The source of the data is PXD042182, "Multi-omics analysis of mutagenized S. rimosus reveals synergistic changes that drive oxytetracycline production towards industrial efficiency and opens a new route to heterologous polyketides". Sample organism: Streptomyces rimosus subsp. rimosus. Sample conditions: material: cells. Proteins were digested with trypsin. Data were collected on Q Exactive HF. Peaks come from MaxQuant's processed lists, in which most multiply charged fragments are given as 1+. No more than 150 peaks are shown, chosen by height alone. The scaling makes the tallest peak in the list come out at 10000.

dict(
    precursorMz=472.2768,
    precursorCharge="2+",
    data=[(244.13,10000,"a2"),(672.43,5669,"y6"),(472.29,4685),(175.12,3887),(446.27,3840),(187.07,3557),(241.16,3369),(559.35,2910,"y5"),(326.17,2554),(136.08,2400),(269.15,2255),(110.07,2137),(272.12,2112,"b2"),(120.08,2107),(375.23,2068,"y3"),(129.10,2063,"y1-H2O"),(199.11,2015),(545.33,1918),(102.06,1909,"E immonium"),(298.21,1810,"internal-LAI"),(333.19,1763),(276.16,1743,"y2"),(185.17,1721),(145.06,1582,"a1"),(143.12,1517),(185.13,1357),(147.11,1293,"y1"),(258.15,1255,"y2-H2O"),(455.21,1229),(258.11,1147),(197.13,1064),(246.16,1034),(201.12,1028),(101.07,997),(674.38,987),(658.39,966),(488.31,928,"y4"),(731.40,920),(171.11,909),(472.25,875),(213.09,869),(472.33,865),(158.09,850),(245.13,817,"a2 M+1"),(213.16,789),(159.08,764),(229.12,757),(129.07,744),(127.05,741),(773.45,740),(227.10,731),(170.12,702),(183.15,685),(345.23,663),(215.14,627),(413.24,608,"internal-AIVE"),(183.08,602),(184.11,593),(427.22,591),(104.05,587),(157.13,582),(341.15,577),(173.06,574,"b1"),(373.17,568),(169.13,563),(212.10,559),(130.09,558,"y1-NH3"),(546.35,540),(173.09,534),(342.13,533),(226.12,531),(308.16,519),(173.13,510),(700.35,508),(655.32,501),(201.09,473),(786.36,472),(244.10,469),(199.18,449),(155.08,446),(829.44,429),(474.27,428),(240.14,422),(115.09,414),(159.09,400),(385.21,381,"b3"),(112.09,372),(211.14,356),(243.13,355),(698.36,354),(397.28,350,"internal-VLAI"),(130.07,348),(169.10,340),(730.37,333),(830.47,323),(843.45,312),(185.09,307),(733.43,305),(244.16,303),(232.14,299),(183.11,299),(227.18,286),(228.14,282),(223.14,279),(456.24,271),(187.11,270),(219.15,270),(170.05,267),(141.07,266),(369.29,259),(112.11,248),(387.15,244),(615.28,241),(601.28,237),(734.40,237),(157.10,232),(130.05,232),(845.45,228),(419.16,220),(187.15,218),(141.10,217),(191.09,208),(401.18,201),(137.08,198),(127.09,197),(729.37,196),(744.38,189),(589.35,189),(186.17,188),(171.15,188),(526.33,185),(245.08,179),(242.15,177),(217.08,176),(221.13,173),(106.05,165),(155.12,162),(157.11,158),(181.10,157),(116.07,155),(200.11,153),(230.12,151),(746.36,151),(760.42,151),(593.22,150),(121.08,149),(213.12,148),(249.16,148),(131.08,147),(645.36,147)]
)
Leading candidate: [+57.0215]-DVLAIVEK (75%); alternatively D[+57.0215]VLAIVEK (10%)
Taxon: Streptomyces rimosus; Measured neutral mass: 942.539 Da